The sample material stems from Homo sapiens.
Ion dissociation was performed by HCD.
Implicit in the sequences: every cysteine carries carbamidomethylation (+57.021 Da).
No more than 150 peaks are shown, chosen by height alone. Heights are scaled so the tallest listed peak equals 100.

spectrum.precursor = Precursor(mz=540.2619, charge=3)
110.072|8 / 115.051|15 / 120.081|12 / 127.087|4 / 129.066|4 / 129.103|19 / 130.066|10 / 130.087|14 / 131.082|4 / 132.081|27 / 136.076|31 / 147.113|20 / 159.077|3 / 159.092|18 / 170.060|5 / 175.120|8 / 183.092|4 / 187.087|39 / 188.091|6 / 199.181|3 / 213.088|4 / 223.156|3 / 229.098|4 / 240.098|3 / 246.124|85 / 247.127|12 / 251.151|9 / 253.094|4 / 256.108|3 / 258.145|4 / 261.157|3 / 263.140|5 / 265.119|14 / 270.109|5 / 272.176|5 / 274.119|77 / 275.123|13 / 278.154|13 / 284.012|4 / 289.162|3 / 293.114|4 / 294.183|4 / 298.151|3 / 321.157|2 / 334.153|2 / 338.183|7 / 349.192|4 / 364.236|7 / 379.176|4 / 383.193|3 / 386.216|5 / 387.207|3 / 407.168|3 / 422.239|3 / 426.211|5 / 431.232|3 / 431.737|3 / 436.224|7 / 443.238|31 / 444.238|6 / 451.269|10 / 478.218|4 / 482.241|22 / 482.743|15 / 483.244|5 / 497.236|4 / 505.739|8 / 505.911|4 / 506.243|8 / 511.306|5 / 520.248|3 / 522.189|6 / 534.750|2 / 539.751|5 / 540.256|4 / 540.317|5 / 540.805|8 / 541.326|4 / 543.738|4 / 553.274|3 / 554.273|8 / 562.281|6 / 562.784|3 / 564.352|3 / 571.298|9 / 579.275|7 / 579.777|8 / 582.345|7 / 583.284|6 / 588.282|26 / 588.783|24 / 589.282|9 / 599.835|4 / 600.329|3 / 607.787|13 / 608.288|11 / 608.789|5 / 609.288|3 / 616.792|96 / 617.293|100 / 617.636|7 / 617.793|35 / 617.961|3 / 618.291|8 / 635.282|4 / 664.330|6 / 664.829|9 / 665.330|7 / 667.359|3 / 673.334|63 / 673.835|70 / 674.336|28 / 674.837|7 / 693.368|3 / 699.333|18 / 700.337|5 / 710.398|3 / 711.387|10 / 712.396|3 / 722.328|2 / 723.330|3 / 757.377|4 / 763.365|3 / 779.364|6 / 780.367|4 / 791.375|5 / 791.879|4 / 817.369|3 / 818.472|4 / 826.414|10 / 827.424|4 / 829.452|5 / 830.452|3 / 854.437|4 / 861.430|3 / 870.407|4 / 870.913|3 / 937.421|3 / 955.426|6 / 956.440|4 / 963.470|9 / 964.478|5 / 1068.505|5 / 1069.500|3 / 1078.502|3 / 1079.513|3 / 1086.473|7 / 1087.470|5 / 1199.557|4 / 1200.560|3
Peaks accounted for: imm(H) at 110.072, imm(F) at 120.081, y1-H2O at 129.103, y1-NH3 at 130.087, internal-SA-CO at 131.082, y1 at 147.113, internal-SA at 159.077, imm(W) at 159.092, internal-PD at 213.088, a2 at 246.124, a2 13C at 247.127, internal-DH at 253.094, b2-H2O at 256.108, internal-GPD at 270.109, b2 at 274.119, b2 13C at 275.123, y2 at 278.154, y3 at 349.192, internal-IGPD at 383.193, b3 at 387.207, internal-GPDH at 407.168, b4-H2O at 426.211, y4 at 436.224, y8²⁺ at 482.241, y8²⁺ 13C at 482.743, y8²⁺ 13C2 at 483.244, y10-H2O²⁺ at 579.275, y10-H2O²⁺ 13C at 579.777, y10²⁺ at 588.282, y10²⁺ 13C at 588.783, y10²⁺ 13C2 at 589.282, y11-H2O²⁺ at 607.787, y11-H2O²⁺ 13C at 608.288, y11-H2O²⁺ 13C2 at 608.789, y11-H2O²⁺ 13C3 at 609.288, y11²⁺ at 616.792, y11²⁺ 13C at 617.293, y11²⁺ 13C2 at 617.793, y11²⁺ 13C3 at 618.291, y12-H2O²⁺ at 664.330, y12-H2O²⁺ 13C at 664.829, y12-H2O²⁺ 13C2 at 665.330, y12²⁺ at 673.334, y12²⁺ 13C at 673.835, y12²⁺ 13C2 at 674.336, y12²⁺ 13C3 at 674.837, y6 at 711.387, y6 13C at 712.396, y7 at 826.414, y7 13C at 827.424, y8 at 963.470, y8 13C at 964.478, y9 at 1078.502, y9 13C at 1079.513
Suggested sequence: SWIGPDHDKFSAMK
Estimated confidence: very strong
Modified residues: none | Elemental formula: C73H107N19O21S | Precursor error: +1.8 ppm | Cleavages seen: 11 of 13 | Taxon: Homo sapiens | Measured neutral mass: 1617.764 Da